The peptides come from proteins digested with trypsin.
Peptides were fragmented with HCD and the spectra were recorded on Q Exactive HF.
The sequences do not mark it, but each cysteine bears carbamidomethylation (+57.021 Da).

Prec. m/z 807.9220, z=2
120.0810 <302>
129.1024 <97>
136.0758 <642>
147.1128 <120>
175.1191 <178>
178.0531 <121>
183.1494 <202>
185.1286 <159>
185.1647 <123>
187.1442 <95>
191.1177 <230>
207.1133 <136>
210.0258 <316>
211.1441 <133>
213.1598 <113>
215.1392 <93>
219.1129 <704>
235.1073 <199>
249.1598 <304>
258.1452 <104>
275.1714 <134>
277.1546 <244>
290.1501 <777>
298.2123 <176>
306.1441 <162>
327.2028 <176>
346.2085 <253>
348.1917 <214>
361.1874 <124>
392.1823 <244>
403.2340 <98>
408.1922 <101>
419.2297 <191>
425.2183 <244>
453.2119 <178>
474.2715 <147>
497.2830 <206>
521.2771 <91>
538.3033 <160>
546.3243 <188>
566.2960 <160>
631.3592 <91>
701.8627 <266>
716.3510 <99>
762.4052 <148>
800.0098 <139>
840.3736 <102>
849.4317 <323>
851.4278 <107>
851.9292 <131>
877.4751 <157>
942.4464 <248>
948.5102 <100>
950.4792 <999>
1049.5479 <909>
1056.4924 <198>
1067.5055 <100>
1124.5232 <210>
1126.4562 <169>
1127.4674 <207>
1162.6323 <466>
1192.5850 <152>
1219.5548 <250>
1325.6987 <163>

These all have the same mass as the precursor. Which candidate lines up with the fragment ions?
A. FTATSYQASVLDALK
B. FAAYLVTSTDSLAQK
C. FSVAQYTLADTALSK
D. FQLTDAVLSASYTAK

Result: B, FAAYLVTSTDSLAQK. Tally of matched b and y ions: 2 for A, 15 for B, 2 for C and 1 for D.

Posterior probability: 99%
Peaks accounted for: Imm-F at 120.0810, y1-H2O at 129.1024, Imm-Y at 136.0758, y1 at 147.1128, int. LA at 185.1286, int. LV-CO at 185.1647, a2 at 191.1177, int. AY-CO at 207.1133, int. LV at 213.1598, b2 at 219.1129, int. AY at 235.1073, int. YL-CO at 249.1598, y2-NH3 at 258.1452, y2 at 275.1714, int. YL at 277.1546, b3 at 290.1501, int. AAY at 306.1441, y3 at 346.2085, int. AYL at 348.1917, int. AAYL at 419.2297, y8++ at 425.2183, b4 at 453.2119, a5 at 538.3033, y5 at 546.3243, b5 at 566.2960, y7 at 762.4052, y8 at 849.4317, y9 at 950.4792, y10 at 1049.5479, y11 at 1162.6323, y12 at 1325.6987